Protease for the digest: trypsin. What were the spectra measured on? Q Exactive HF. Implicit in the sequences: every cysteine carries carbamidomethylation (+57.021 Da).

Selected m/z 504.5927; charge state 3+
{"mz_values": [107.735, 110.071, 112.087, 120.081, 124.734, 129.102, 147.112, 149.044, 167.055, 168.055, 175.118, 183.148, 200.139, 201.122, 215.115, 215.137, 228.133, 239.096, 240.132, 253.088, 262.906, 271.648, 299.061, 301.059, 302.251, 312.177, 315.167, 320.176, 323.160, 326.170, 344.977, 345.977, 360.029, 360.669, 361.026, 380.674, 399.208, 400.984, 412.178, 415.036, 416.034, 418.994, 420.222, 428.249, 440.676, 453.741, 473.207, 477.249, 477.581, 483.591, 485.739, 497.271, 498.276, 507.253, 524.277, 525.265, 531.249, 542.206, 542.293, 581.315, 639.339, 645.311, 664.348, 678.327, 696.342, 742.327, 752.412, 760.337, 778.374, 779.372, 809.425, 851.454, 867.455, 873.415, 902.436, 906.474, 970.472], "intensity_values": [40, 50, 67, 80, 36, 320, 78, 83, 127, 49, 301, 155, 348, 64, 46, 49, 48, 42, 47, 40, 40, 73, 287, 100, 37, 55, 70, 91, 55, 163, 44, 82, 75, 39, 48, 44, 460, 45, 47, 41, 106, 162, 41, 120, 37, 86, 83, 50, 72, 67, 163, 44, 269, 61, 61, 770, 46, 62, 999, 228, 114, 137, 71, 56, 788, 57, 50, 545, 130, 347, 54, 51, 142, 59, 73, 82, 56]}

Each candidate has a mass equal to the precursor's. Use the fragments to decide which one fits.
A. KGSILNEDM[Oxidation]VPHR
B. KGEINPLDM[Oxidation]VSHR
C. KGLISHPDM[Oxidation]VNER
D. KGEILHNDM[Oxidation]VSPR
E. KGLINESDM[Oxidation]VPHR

Option B, KGEINPLDM[Oxidation]VSHR. Match counts for b and y ions: 2 for A, 18 for B, 1 for C, 4 for D and 2 for E.

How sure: almost certain
Assigned peaks: 175.118 -> y1, 312.177 -> y2, 399.208 -> y3, 498.276 -> y4, 645.311 -> y5, 323.160 -> y5 2+, 760.337 -> y6, 380.674 -> y6 2+, 873.415 -> y7, 970.472 -> y8, 485.739 -> y8 2+, 315.167 -> b3, 428.249 -> b4, 542.293 -> b5, 271.648 -> b5 2+, 639.339 -> b6, 320.176 -> b6 2+, 867.455 -> b8, 581.315 -> y5-CH4SO, 696.342 -> y6-CH4SO, 742.327 -> y6-H2O, 809.425 -> y7-CH4SO, 906.474 -> y8-CH4SO, 453.741 -> y8-CH4SO 2+, 524.277 -> b5-H2O, 525.265 -> b5-NH3, 200.139 -> int. IN-CO, 228.133 -> int. IN, 326.170 -> int. PLD, 473.207 -> int. PLDM[Oxidation], 110.071 -> immonium H, 112.087 -> immonium R-NH3